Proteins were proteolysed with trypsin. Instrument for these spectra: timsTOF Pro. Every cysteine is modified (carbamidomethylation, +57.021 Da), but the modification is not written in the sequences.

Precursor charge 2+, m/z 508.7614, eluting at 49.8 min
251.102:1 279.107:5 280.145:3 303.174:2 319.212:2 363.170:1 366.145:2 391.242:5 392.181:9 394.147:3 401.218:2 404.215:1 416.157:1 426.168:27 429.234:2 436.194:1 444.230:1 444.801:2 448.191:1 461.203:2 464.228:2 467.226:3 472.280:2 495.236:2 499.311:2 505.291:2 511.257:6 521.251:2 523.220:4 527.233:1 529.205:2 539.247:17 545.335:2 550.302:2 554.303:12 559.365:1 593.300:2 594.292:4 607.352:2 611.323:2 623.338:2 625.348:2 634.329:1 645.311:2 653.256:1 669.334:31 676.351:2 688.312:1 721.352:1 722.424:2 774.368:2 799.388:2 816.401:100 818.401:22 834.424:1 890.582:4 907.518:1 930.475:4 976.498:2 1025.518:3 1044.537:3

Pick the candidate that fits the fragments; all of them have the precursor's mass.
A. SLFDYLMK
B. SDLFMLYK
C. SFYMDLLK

The peptide is SLFDYLMK (A). Count the b and y ions that match: 4 for A, 1 for B and 1 for C.

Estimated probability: 98%
Labelled peaks: 391.24 [y3], 554.30 [y4], 669.33 [y5], 816.40 [y6], 721.35 [b6-H2O], 392.18 [internal DYL], 426.17 [internal FDY], 523.22 [internal DYLM], 539.25 [internal LFDY]